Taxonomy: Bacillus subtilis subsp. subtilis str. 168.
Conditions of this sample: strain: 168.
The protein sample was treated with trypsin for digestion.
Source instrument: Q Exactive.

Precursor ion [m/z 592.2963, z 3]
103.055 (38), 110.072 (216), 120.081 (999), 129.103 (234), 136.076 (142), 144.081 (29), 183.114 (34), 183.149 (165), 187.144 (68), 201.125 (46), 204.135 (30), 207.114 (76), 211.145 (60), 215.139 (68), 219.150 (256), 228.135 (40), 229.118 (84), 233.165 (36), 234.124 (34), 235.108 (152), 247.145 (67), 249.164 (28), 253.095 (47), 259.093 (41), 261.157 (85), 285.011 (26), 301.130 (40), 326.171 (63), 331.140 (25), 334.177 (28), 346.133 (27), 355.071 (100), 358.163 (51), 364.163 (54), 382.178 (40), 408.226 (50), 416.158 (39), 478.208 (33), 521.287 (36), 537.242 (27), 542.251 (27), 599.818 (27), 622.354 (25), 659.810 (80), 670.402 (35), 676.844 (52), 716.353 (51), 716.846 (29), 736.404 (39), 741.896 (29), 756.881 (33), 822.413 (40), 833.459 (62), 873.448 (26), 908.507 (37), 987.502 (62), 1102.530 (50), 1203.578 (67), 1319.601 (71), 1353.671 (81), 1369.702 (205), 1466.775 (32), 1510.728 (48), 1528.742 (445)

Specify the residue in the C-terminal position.
That is lysine (K).

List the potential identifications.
{"VFPLDTN(+0.98)NHNTLFGGK": 0.95}

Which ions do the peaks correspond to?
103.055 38 none
110.072 216 immonium H
120.081 999 immonium F
129.103 234 y1-H2O
136.076 142 none
144.081 29 none
183.114 34 none
183.149 165 int. PL-CO
187.144 68 int. TL-CO
201.125 46 int. LD-CO
204.135 30 y2
207.114 76 none
211.145 60 int. PL
215.139 68 int. TL
219.150 256 a2
228.135 40 none
229.118 84 int. LD
233.165 36 none
234.124 34 none
235.108 152 none
247.145 67 b2
249.164 28 none
253.095 47 none
259.093 41 none
261.157 85 y3
285.011 26 none
301.130 40 none
326.171 63 int. PLD
331.140 25 none
334.177 28 none
346.133 27 none
355.071 100 none
358.163 51 none
364.163 54 none
382.178 40 none
408.226 50 y4
416.158 39 none
478.208 33 none
521.287 36 none
537.242 27 none
542.251 27 int. PLDTN(+0.98)
599.818 27 none
622.354 25 y6
659.810 80 y12++
670.402 35 none
676.844 52 none
716.353 51 y13++
716.846 29 none
736.404 39 y7
741.896 29 none
756.881 33 none
822.413 40 none
833.459 62 none
873.448 26 none
908.507 37 none
987.502 62 y9
1102.530 50 y10
1203.578 67 y11
1319.601 71 none
1353.671 81 none
1369.702 205 none
1466.775 32 none
1510.728 48 y14-H2O
1528.742 445 y14

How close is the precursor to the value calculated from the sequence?
The calculated m/z comes out at 592.2968, for an error of -0.9 ppm.